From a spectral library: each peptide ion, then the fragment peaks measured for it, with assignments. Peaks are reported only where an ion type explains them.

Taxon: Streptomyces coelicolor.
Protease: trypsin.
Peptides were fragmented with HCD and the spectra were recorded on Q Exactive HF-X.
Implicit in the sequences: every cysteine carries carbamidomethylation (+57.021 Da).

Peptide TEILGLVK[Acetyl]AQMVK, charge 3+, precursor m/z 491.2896
101.071 8 Imm-Q
104.053 11 Imm-M
126.091 100 Imm-K(ac)-NH3
129.102 25 y1-H2O
130.087 22 y1-NH3
143.118 17 Imm-K(ac)
147.113 41 y1
203.102 33 a2
231.097 51 b2
246.181 16 y2
270.181 11 internal GLV
284.196 18 internal ILG
326.170 8 b3-H2O
331.143 20 internal AQM
344.180 19 b3
370.207 19 internal K[Acetyl]AQ
373.715 13 y6^2+
377.221 17 y3
469.274 9 internal VK[Acetyl]AQ
486.293 9 a5
488.253 10 y4-NH3
496.278 20 b5-H2O
501.251 11 internal K[Acetyl]AQM
505.281 11 y4
514.288 23 b5
576.317 59 y5
609.355 10 b6-H2O
627.365 9 b6
746.424 62 y6
845.497 20 y7
1015.592 12 y9
Confidence: 0.99